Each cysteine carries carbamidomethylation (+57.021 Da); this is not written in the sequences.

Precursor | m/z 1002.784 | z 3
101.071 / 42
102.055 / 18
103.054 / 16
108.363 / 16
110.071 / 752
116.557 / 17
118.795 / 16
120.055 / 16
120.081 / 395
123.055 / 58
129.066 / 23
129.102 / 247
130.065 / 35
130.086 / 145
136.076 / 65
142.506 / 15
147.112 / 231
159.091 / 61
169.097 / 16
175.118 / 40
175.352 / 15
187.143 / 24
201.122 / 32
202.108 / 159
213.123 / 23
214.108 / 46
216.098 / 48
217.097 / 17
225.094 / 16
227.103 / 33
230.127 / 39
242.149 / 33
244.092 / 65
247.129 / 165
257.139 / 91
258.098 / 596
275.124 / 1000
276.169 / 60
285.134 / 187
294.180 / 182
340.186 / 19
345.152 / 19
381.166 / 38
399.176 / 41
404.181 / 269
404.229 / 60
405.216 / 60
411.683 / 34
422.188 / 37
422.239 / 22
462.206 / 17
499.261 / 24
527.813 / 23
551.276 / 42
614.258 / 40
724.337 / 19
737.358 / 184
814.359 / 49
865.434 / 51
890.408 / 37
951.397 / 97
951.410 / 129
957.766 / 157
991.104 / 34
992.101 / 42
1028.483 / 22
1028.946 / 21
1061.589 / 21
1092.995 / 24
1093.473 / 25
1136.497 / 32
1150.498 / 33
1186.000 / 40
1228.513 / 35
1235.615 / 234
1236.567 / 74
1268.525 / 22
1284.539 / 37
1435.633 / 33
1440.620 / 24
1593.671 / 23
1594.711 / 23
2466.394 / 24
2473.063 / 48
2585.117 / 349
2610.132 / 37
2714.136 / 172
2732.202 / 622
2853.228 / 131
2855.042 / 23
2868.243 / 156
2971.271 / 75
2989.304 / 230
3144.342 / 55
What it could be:
1. HHFNTANEFESVENDLRNDWEQFK	0.90
Modifications: none
Chemical formula: C132H184N38O44
Theoretical neutral mass: 3005.3329 Da
Share of listed intensity explained: 65%
Backbone bonds with an ion: 11 of 23
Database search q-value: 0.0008
Neutral mass: 3005.330 Da
Order taken from the database: N4-N7, F9-E10, S11-D15, L16-D19
Ion assignments: b2 = 275.12, imm(H) = 110.07, y22 = 2732.20, imm(F) = 120.08, b21 = 2585.12, b3-H2O = 404.18, y1-H2O = 129.10, y9 = 1235.62, y1 = 147.11, internal HF = 285.13, y5 = 737.36, y2 = 294.18, a2 = 247.13, y1-NH3 = 130.09, b8 = 951.41, internal HF-CO = 257.14, internal NE = 244.09, imm(W) = 159.09, y2-H2O = 276.17, y3-H2O = 404.23, y3-NH3 = 405.22, internal NT = 216.10, imm(Q) = 101.07, y4 = 551.28, internal HFN = 399.18, b10++ = 614.26, y14++ = 890.41, b3 = 422.19, b21-NH3++ = 1284.54, b20++ = 1228.51, b7++ = 411.68, y17++ = 1093.00, internal NDLR = 499.26, y3 = 422.24, y16++ = 1028.48, y11-NH3++ = 724.34, imm(E) = 102.06

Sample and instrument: Digestion was done with trypsin. Source instrument: Q Exactive. Where isotope peaks gave a fragment's charge, it was converted to its singly charged m/z.